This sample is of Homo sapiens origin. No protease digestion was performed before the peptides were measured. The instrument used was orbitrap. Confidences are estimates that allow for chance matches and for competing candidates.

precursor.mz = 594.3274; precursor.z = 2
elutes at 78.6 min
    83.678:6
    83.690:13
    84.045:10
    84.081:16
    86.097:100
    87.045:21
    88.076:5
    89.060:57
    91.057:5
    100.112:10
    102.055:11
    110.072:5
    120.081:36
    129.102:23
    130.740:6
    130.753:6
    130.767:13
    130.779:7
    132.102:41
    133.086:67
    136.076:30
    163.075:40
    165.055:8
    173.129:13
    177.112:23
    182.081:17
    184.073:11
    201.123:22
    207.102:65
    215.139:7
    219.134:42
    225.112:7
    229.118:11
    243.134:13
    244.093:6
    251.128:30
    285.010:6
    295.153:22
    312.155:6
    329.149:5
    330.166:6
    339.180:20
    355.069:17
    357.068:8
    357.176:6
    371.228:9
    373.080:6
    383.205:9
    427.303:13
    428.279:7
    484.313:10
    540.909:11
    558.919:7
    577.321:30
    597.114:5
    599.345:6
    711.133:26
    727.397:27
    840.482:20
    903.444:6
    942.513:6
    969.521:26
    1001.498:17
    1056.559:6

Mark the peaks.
{"y1": 132.102, "y2": 219.134, "b3": 371.228, "b4": 484.313, "b5": 599.345, "b6": 727.397, "b7": 840.482, "b8": 969.521, "b9": 1056.559, "y2-H2O": 201.123, "y3-H2O": 330.166, "internal LDQ": 357.176, "imm(E-H2O)": 84.045, "imm(K-NH3)": 84.081, "imm(L/I)": 86.097, "imm(E)": 102.055}

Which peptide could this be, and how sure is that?
KEILDQLESL
Chance of being right: 0.99

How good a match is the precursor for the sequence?
Computed m/z 594.3295, giving -3.6 ppm error.

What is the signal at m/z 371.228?
The identity of the m/z 371.228 peak is b3: the first 3 residues (KEI), charge 1+.